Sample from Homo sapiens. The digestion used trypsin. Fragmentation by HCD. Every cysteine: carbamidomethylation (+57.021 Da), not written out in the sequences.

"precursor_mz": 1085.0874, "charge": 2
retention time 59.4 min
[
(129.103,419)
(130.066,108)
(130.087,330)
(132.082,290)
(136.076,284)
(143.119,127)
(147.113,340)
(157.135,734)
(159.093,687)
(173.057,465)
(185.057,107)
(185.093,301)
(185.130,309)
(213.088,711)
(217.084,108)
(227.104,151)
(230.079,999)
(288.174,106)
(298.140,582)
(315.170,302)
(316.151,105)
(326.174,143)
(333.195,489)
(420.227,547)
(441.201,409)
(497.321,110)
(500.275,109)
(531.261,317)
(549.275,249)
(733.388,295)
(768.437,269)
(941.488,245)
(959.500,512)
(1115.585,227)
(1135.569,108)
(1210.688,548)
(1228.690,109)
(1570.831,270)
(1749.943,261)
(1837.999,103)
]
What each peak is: 129.103 y1-H2O | 130.087 y1-NH3 | 147.113 y1 | 157.135 a2 | 159.093 W immonium | 185.130 b2 | 217.084 int DT | 227.104 int PE | 230.079 int DN | 298.140 int PEA | 316.151 int VDT | 333.195 y2 | 420.227 y3 | 497.321 int NLLR | 500.275 b5 | 531.261 y4-H2O | 549.275 y4 | 733.388 y6 | 941.488 b9 | 959.500 y8 | 1115.585 y9 | 1210.688 b11 | 1228.690 y10 | 1570.831 y13 | 1749.943 b16
Candidate peptides:
1. AIVDTVDNLLRPEALESWK [very strong]
Elemental formula: C97H157N25O31
Calculated mass: 2168.1477 Da
Precursor error: +5.8 ppm
Bond coverage: 11 of 18
Measured neutral mass: 2168.160 Da
Stretches of unproven order: A1-I2, V3-T5, D7-L9, P12-E13, A14-L15